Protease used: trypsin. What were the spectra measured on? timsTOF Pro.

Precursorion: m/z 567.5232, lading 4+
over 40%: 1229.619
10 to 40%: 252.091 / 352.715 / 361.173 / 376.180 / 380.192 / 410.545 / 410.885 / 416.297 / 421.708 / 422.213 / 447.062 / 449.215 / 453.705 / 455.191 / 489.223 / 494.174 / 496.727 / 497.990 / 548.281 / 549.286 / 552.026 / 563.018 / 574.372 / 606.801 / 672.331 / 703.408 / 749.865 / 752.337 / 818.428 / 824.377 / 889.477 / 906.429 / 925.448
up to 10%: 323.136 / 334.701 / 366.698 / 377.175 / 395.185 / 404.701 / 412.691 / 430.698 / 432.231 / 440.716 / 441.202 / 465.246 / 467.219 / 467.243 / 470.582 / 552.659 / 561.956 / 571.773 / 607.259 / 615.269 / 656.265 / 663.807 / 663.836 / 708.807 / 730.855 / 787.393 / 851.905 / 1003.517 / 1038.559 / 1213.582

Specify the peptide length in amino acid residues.
20 residues long.

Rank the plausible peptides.
YREVM[+15.9949]GATNPENADEGTIRK (confident, 99%)

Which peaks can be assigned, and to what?
y3 416.30 | y5 574.37 | y6 703.41 | y7 818.43 | y8 889.48 | y9 1003.52 | y11 1229.62 | y11 3+ 410.55 | y12 2+ 672.33 | b3 449.22 | b4 548.28 | b6 752.34 | y11-NH3 2+ 606.80 | y12-NH3 2+ 663.81 | y14-NH3 2+ 749.87 | y16-NH3 2+ 851.91 | b8-H2O 906.43 | b8-H2O 2+ 453.71 | prec-H2O 4+ 563.02 | NPEN internal 455.19

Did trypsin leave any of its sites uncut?
n = 2; after R2 and R19.